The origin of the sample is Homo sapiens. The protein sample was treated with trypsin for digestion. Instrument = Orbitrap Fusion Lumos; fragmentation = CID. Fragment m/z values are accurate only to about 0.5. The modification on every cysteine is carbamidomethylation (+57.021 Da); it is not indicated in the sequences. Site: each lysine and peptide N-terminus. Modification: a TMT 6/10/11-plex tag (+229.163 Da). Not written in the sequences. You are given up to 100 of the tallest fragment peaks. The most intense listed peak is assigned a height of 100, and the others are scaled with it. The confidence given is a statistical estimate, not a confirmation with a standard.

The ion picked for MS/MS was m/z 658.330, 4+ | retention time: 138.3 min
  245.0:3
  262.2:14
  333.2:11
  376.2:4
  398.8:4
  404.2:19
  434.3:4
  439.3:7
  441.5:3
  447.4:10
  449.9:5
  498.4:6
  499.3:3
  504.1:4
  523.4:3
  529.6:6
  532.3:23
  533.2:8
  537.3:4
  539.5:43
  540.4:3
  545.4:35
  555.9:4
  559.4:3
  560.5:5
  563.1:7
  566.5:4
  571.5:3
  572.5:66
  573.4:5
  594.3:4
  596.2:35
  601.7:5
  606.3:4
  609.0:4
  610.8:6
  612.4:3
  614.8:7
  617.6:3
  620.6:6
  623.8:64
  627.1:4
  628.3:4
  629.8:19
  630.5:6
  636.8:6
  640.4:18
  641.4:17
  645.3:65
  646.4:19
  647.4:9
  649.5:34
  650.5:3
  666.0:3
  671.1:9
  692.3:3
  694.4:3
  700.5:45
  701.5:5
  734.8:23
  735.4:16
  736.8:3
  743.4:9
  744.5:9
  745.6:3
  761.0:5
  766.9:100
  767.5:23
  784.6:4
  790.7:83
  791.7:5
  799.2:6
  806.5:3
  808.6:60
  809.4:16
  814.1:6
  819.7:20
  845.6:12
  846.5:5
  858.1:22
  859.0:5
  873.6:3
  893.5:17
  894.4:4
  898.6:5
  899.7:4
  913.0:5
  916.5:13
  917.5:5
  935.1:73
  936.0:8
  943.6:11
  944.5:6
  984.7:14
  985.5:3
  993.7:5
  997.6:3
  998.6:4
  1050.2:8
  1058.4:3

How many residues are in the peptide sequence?
23 amino acid residues.

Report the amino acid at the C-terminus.
Arginine, i.e. R.

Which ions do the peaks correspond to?
| m/z | ion |
|---|---|
| 262.2 | y2 |
| 333.2 | y3 |
| 404.2 | y4 |
| 532.3 | y5 |
| 533.2 | y5 isotope |
| 539.5 | b3 |
| 540.4 | b3 isotope |
| 645.3 | y6 |
| 646.4 | y6 isotope |
| 671.1 | b11^2 |
| 734.8 | b12^2 |
| 808.6 | b13^2 |
| 845.6 | y8 |
| 846.5 | y8 isotope |
| 858.1 | b14^2 |
| 893.5 | b15^2 |
| 916.5 | y9 |
| 917.5 | y9 isotope |
| 935.1 | b16-H2O^2 |
| 984.7 | b17-H2O^2 |
| 1050.2 | b18^2 |

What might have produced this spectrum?
1) DGHADAAQDTEQFVATVLQAASR	very strong

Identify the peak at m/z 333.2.
The peak at m/z 333.2 is the ion y3, which here means the last 3 residues (ASR), charge 1+.